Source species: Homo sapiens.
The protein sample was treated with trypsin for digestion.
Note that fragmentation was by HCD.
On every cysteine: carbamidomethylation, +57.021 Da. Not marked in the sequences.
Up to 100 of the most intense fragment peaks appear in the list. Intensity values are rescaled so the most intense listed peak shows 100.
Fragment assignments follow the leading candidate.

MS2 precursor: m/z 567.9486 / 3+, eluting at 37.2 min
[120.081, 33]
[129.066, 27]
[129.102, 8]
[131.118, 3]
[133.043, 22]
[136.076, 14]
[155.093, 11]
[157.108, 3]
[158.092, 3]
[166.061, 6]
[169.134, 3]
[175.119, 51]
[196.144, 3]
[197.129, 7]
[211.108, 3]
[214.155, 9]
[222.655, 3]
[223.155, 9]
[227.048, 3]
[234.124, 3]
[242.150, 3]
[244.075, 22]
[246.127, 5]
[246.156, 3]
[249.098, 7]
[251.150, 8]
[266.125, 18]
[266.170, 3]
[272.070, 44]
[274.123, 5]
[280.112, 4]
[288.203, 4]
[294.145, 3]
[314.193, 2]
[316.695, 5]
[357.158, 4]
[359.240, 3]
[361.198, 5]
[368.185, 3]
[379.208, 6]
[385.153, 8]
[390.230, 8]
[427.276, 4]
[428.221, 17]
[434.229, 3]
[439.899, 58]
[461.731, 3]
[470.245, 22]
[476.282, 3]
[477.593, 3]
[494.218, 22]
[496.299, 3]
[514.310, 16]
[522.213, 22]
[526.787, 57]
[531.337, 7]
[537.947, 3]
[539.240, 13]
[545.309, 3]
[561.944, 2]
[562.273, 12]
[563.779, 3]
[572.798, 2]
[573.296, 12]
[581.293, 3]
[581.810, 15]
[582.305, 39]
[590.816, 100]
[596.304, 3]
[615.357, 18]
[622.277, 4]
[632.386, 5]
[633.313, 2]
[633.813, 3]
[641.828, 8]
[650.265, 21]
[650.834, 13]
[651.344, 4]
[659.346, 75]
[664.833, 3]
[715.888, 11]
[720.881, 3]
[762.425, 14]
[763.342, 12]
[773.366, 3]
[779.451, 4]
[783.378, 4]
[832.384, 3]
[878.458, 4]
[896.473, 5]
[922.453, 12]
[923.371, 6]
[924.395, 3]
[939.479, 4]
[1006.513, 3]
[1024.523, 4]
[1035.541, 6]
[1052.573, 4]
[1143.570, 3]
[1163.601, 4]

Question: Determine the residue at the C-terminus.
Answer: R = arginine.

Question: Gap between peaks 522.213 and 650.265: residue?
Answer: The spacing of 128.052 matches glutamine (Q), whose residue mass is 128.059.

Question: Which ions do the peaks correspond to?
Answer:
| m/z | ion |
|---|---|
| 175.119 | y1 |
| 222.655 | y3^2+ |
| 531.337 | y4 |
| 266.170 | y4^2+ |
| 632.386 | y5 |
| 316.695 | y5^2+ |
| 779.451 | y6 |
| 390.230 | y6^2+ |
| 939.479 | y7 |
| 470.245 | y7^2+ |
| 1052.573 | y8 |
| 526.787 | y8^2+ |
| 590.816 | y9^2+ |
| 659.346 | y10^2+ |
| 439.899 | y10^3+ |
| 715.888 | y11^2+ |
| 477.593 | y11^3+ |
| 272.070 | b2 |
| 385.153 | b3 |
| 522.213 | b4 |
| 650.265 | b5 |
| 157.108 | y1-H2O |
| 158.092 | y1-NH3 |
| 314.193 | y2-NH3 |
| 427.276 | y3-NH3 |
| 514.310 | y4-NH3 |
| 615.357 | y5-NH3 |
| 762.425 | y6-NH3 |
| 922.453 | y7-NH3 |
| 461.731 | y7-NH3^2+ |
| 1035.541 | y8-NH3 |
| 1163.601 | y9-NH3 |
| 581.810 | y9-H2O^2+ |
| 582.305 | y9-NH3^2+ |
| 650.834 | y10-NH3^2+ |
| 244.075 | a2 |
| 357.158 | a3 |
| 494.218 | a4 |
| 622.277 | a5 |
| 561.944 | parent-H2O^3+ |
| 562.273 | parent-NH3^3+ |
| 214.155 | internal-QL-CO |
| 223.155 | internal-IH-CO |
| 242.150 | internal-QL |
| 246.127 | internal-CI-CO |
| 251.150 | internal-IH |
| 266.125 | internal-HQ |
| 274.123 | internal-CI |
| 379.208 | internal-IHQ |
| 539.240 | internal-CIHQ |
| 120.081 | immonium F |
| 133.043 | immonium C(cam) |

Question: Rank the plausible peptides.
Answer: [Gln->pyro-Glu]-QCIHQLCFTSLRR
Probability correct: 99%
Could also be: nothing close